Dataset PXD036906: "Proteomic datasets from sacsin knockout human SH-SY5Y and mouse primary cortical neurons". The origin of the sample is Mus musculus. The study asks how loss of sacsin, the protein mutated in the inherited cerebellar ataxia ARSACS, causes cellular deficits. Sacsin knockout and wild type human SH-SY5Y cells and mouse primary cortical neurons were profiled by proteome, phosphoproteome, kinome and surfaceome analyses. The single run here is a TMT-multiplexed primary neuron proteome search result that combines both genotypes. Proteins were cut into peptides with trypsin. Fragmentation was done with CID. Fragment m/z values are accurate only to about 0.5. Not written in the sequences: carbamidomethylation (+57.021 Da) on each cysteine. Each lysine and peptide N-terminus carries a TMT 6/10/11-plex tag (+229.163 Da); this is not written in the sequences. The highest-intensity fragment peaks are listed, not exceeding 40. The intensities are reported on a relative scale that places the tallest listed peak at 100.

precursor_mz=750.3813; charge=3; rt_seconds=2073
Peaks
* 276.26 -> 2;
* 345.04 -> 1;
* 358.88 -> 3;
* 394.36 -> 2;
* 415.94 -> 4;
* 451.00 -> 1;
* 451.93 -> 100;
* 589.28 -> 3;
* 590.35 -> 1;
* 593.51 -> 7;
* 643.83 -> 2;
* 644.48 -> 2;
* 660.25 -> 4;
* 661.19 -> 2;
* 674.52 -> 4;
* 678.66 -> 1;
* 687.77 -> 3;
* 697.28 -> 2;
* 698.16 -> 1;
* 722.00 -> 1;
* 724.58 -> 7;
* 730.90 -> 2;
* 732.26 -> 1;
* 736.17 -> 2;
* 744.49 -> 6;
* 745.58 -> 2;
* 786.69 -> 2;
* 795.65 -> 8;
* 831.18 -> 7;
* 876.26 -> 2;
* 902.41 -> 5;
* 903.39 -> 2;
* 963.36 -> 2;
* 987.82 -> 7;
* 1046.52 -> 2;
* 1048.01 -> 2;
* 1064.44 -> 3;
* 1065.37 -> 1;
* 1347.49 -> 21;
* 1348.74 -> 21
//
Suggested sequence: KEADPGETSSEAPSETR
Estimated probability: 99%
Modified residues: only the fixed ones
Elemental formula: C87[13C]8H155N23[15N]2O37
Matched intensity: 71%
Backbone bonds with an ion: 8 of 16
Neutral mass: 2248.122 Da
Peaks accounted for: y2 (276.26) | y5 (589.28) | y6 (660.25) | y9 (963.36) | y10 (1064.44) | y13 (1347.49) | y13(2+) (674.52) | b2(2+) (358.88) | b4 (902.41) | b4(2+) (451.93) | b7(2+) (593.51) | b8(2+) (643.83) | b9(2+) (687.77) | b11(2+) (795.65) | precursor-18(3+) (744.49) | y5 iso1 (590.35) | y6 iso1 (661.19) | b4 iso1 (903.39) | y10 iso1 (1065.37)